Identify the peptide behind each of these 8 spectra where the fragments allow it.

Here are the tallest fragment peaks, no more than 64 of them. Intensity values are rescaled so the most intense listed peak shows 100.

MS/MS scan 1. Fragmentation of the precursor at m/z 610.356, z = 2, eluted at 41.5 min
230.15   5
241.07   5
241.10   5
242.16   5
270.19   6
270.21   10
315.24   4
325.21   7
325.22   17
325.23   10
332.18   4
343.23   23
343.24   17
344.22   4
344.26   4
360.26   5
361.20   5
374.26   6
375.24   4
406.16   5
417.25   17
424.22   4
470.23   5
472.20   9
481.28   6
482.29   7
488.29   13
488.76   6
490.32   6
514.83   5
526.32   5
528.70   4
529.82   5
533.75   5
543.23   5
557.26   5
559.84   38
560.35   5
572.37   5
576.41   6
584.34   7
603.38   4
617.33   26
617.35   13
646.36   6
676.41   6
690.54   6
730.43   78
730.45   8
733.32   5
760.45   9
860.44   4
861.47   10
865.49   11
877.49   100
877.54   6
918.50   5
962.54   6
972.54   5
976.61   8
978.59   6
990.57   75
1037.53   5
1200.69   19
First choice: TKLFLEEIAR 0.99
Cleavages seen: 7 of 9 | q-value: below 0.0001
Ions assigned: 230.15 -> b2, 315.24 -> a3, 325.22 -> b3-H2O, 343.23 -> b3, 488.29 -> y4, 559.84 -> y9 2+, 603.38 -> b5, 617.33 -> y5, 730.43 -> y6, 860.44 -> y7-NH3, 861.47 -> b7, 877.49 -> y7, 972.54 -> y8-H2O, 990.57 -> y8

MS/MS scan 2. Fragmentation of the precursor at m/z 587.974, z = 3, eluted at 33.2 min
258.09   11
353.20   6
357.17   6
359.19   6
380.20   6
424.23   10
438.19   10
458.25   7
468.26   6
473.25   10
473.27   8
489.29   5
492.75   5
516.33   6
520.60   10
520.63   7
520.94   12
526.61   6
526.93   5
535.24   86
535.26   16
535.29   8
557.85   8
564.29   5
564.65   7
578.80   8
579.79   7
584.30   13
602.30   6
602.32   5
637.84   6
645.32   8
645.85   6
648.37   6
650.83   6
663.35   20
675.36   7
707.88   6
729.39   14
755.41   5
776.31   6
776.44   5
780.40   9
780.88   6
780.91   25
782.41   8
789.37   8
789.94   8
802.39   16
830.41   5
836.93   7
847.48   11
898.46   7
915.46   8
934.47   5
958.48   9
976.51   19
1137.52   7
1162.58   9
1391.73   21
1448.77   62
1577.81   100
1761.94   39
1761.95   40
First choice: AIEGTKWEALKPC[Carbamidomethyl]MK 0.90
Cleavages seen: 10 of 14 | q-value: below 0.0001
Ions assigned: 380.20 -> y6-NH3 2+, 424.23 -> y7 2+, 438.19 -> y3, 526.61 -> y13 3+, 535.24 -> y4, 645.85 -> y10 2+, 663.35 -> y5, 780.40 -> y13-H2O 2+, 780.88 -> y13-NH3 2+, 836.93 -> y14-H2O 2+, 915.46 -> b8, 958.48 -> y8-H2O, 976.51 -> y8, 1162.58 -> y9, 1391.73 -> y11, 1448.77 -> y12, 1577.81 -> y13

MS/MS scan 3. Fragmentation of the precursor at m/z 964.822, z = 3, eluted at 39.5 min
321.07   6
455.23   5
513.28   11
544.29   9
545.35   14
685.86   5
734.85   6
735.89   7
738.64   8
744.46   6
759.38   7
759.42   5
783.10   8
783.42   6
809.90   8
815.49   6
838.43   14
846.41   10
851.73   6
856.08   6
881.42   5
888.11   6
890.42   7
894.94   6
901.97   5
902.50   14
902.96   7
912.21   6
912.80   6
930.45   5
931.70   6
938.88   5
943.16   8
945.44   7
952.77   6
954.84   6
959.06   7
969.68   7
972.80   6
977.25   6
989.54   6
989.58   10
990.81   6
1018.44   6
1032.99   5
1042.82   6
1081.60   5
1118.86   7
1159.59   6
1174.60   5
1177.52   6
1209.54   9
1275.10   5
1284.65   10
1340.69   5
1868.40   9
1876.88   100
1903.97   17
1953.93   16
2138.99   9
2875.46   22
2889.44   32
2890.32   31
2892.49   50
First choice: NVISTIESNKATEEGTQTSSAAQGLTVR 0.60; else EHGGIMRYIQVSC[Carbamidomethyl]LGASVSSPSRMLR picked at isotope +1 0.05
The evidence is split between these peptides.
Ions assigned, assuming the first: 545.35 -> y5, 685.86 -> b13-NH3 2+, 815.49 -> y8, 894.94 -> y18-H2O 2+, 902.50 -> y9, 989.54 -> y10, 1275.10 -> y25-NH3 2+

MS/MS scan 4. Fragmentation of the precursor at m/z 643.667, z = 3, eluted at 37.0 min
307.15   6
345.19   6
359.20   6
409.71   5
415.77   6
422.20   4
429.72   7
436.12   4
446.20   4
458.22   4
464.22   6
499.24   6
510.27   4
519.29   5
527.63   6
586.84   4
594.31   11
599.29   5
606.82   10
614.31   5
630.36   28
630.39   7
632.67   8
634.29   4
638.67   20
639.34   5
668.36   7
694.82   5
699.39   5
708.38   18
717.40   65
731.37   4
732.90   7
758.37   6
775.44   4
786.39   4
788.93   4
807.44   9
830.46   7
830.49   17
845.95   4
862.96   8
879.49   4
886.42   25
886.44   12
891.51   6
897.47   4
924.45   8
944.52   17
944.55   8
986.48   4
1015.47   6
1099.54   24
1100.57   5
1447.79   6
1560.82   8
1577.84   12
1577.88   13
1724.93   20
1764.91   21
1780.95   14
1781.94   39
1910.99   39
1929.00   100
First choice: FGFNKYEVNLSTRPEK 0.99
Cleavages seen: 9 of 15 | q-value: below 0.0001
Ions assigned: 345.19 -> internal-STR, 359.20 -> y6 2+, 594.31 -> b5, 606.82 -> b10 2+, 630.36 -> y5, 668.36 -> y11 2+, 699.39 -> y6-H2O, 717.40 -> y6, 830.49 -> y7, 862.96 -> y14 2+, 886.42 -> b7, 944.52 -> y8, 1099.54 -> b9, 1560.82 -> y13-NH3, 1577.84 -> y13, 1724.93 -> y14, 1764.91 -> y15-NH3, 1781.94 -> y15, 1929.00 -> p

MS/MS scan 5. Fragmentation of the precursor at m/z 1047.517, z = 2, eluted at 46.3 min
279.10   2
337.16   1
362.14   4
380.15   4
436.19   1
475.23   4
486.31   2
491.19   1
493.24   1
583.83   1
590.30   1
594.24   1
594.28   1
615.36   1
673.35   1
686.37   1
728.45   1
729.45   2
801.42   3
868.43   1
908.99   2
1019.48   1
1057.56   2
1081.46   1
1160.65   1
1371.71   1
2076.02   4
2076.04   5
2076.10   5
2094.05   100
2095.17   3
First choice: DYTLTESNIEEALENKPK 0.90
Cleavages seen: 9 of 17 | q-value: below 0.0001
Ions assigned: 279.10 -> b2, 362.14 -> b3-H2O, 380.15 -> b3, 475.23 -> b4-H2O, 486.31 -> y4, 594.28 -> b5, 615.36 -> y5, 686.37 -> y12 2+, 728.45 -> y6, 801.42 -> y14 2+, 1019.48 -> b9-H2O, 1057.56 -> y9, 1371.71 -> y12

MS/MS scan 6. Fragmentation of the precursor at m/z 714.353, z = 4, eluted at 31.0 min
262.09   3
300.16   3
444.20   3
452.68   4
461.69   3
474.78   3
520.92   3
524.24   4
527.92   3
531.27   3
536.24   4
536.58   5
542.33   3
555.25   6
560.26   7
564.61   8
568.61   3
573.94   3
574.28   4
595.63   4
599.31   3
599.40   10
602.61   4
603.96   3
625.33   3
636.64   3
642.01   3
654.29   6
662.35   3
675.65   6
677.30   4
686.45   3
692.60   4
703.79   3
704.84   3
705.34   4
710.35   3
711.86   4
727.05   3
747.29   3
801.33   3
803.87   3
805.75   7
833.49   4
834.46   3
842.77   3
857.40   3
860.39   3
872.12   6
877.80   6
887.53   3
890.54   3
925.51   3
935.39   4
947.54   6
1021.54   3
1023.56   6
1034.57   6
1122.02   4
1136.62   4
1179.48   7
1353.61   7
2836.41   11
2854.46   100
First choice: SHSEVHDESGNKIGEITSGGFSPNLKK 0.90
Cleavages seen: 10 of 26 | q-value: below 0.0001
Ions assigned: 536.24 -> b15 3+, 536.58 -> b15 3+ isotope, 573.94 -> b16 3+, 599.40 -> y5, 636.64 -> b18 3+, 654.29 -> b12 2+, 677.30 -> b6, 692.60 -> y26 4+, 803.87 -> b15 2+, 833.49 -> y7, 860.39 -> b16 2+, 947.54 -> y9, 1023.56 -> y20-NH3 2+, 1034.57 -> y10, 1179.48 -> b11

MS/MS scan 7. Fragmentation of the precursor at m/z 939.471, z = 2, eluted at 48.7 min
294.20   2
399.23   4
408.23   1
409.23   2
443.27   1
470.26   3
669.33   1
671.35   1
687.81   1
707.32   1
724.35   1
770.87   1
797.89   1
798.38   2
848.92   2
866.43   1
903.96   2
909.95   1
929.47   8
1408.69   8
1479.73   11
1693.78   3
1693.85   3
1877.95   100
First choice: ALVDAPDMERIQMNFK 0.90
Cleavages seen: 7 of 15 | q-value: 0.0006
Ions assigned: 399.23 -> b4, 408.23 -> y3, 470.26 -> b5, 797.89 -> y13 2+, 866.43 -> b15 2+, 903.96 -> y15 2+, 1408.69 -> y11, 1479.73 -> y12, 1693.78 -> y14, 1877.95 -> p

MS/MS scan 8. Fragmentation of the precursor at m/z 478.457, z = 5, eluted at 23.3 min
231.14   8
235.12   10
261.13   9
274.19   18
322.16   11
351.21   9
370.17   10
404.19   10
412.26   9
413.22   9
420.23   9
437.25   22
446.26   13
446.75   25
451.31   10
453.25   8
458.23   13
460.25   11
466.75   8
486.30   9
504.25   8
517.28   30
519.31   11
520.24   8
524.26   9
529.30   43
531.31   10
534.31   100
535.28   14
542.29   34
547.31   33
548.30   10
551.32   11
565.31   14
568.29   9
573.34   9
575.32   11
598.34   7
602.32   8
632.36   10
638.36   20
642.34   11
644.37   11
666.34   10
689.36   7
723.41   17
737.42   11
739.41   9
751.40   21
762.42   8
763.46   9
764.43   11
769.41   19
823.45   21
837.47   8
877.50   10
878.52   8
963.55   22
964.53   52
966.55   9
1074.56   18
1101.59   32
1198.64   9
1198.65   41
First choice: EAVKHFGPAPGVPHSNTKPYVR 0.90
Cleavages seen: 10 of 21 | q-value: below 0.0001
Ions assigned: 274.19 -> y2, 420.23 -> y3-NH3, 437.25 -> y3, 460.25 -> b9-H2O 2+, 517.28 -> y4-NH3, 534.31 -> y4, 542.29 -> y9-H2O 2+, 547.31 -> b5-H2O, 548.30 -> b5-NH3, 565.31 -> b5, 751.40 -> b7-H2O, 763.46 -> y6, 769.41 -> b7, 877.50 -> y7, 964.53 -> y8, 1074.56 -> b11-NH3, 1101.59 -> y9, 1198.64 -> y10

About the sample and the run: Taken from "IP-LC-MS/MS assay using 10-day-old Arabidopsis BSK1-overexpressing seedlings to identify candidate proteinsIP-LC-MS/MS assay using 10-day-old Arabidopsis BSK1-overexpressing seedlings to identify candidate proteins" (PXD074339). The analysed material came from Arabidopsis thaliana. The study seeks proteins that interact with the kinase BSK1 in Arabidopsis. The sample: material: seedlings; time: 10 days; extract: anti-GFP immunoprecipitation. Protein cleavage by trypsin. Acquisition details: instrument timsTOF Pro, fragmentation CID.